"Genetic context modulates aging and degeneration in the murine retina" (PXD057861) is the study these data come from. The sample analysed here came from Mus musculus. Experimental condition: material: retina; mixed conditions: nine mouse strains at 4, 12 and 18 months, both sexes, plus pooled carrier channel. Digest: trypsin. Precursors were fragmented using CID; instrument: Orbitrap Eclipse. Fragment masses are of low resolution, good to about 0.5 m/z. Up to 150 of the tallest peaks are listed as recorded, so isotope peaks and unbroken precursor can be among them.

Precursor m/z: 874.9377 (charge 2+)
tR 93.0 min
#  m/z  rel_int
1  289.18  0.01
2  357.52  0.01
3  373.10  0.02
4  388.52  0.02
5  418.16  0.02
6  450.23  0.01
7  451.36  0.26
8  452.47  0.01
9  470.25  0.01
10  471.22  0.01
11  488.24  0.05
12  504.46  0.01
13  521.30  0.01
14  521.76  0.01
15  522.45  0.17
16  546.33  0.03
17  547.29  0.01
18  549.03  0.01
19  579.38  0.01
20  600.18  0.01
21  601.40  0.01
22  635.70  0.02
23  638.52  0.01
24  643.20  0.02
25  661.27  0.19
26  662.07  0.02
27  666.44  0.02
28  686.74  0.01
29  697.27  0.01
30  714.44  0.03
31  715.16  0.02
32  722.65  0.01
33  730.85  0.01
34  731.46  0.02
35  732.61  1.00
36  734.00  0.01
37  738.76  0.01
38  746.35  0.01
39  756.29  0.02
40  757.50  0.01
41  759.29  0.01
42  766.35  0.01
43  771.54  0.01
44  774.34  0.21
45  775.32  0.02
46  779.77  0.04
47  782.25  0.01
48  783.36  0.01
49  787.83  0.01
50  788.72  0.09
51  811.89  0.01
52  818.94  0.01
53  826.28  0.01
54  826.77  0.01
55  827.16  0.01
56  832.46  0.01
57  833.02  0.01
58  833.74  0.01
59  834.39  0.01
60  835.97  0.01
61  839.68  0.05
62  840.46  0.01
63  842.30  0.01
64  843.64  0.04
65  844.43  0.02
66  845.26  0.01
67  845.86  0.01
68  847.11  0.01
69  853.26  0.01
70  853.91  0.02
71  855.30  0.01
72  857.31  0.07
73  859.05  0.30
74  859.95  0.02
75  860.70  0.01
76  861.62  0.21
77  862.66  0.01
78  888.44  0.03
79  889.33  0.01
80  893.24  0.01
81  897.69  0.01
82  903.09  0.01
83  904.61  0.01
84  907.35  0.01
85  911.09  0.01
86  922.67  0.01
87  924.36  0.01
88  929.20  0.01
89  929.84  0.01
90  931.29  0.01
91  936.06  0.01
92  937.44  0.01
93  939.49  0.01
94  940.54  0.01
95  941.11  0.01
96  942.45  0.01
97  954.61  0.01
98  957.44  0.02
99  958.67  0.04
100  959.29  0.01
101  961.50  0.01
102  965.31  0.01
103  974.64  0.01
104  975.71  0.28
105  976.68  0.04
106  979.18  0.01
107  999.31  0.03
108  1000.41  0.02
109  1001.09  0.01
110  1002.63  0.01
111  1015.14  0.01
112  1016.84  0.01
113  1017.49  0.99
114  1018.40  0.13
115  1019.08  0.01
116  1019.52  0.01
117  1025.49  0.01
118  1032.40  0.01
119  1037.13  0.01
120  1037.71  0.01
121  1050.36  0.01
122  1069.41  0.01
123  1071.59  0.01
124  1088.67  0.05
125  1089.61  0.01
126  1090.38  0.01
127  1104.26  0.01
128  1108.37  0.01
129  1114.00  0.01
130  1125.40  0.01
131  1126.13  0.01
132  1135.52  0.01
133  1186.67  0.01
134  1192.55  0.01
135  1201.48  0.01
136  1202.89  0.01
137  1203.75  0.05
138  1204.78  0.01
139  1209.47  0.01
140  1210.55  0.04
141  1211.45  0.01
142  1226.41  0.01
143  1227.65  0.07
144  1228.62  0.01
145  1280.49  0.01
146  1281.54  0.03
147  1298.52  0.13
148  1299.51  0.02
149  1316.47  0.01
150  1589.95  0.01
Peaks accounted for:
  451.36 y1
  522.45 y2
  732.61 y4
  861.62 y5
  975.71 y6
  488.24 y6²⁺
  1088.67 y7
  1203.75 y8
  666.44 y9²⁺
  788.72 y11²⁺
  546.33 b4
  661.27 b5
  774.34 b6
  888.44 b7
  1017.49 b8
  1227.65 b10
  1298.52 b11
  843.64 y5-H2O
  958.67 y6-NH3
  999.31 b8-H2O
  1210.55 b10-NH3
  1281.54 b11-NH3
  452.47 y1 M+1
  547.29 b4 M+1
  775.32 b6 M+1
  862.66 y5 M+1
  889.33 b7 M+1
  976.68 y6 M+1
  1018.40 b8 M+1
  1089.61 y7 M+1
  1204.78 y8 M+1
  1211.45 b10-NH3 M+1
  1228.62 b10 M+1
  1299.51 b11 M+1
Possible identities:
* [Acetyl]-MDEQDLNEPLAK[TMTpro], probability 99%
Mods: acetylation on the N-terminus and a TMTpro tag on K12
Theoretical neutral mass: 1747.8623 Da
Precursor mass error: -0.8 ppm
From protein: Sarcolemmal membrane-associated protein (Slmap, Q3URD3)
Measured neutral mass: 1747.861 Da
Residues whose order the peaks leave open: D2-E3, P9-L10